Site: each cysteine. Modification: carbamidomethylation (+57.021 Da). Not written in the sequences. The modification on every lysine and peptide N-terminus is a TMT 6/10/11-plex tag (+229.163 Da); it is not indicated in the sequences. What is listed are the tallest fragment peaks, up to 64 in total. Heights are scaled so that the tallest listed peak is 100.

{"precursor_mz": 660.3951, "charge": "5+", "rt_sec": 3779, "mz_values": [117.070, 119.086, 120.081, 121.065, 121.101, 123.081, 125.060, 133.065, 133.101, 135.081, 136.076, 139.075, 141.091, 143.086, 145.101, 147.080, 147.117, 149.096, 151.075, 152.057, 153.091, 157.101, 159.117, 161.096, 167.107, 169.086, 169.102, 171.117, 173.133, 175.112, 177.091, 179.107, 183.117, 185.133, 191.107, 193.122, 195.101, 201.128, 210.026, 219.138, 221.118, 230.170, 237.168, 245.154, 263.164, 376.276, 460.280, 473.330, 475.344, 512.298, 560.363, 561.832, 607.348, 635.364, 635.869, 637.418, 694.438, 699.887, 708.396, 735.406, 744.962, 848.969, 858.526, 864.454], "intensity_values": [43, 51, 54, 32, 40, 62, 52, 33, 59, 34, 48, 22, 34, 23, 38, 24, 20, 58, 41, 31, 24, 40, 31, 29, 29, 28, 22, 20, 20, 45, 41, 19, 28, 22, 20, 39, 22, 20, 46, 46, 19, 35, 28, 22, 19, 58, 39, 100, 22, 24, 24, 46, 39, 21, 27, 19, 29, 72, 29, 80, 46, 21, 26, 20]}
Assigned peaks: 376.276: y1; 475.344: y2; 637.418: y7^2+; 694.438: y8^2+; 744.962: y9^2+; 858.526: y11^2+; 512.298: b5^2+; 561.832: b6^2+; 635.364: b7^2+; 699.887: b8^2+; 735.406: b9^2+; 848.969: b11^2+; 120.081: Imm-F; 136.076: Imm-Y; 230.170: tag ion; 635.869: b7^2+ iso1
Proposed sequence: GKYSEVFEAINITNNEKVVVK (confidence 0.99)
Formula: C139[13C]16H253N31[15N]4O42 | Monoisotopic mass: 3296.9156 Da | Precursor mass error: +7.1 ppm | Cleavages seen: 12 of 20 | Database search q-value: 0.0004 | Source protein: Casein kinase II subunit alpha (Csnk2a1, Q60737) | Location: 48-68 | Order not fixed by the main ion series: G1-E5, N15-V19

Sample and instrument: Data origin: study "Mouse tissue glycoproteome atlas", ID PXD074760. The sample was prepared from Mus musculus. RIPA lysis, acetone precipitation, reduction/alkylation, trypsin digestion, TMT11plex labelling per tissue (5 male, 5 female, pooled reference), ZIC-HILIC glycopeptide enrichment; nanoLC on Aurora column, Orbitrap Exploris 240, positive DDA, stepped HCD for glycopeptides. Conditions of this sample: strain: C57BL/6N; material: small intestine; extract: glycopeptide enriched (ZIC-HILIC); sex: 5 male and 5 female mice plus pooled reference in one TMT set. Cleavage enzyme: trypsin. Precursors were fragmented using HCD; instrument: Orbitrap Exploris 240.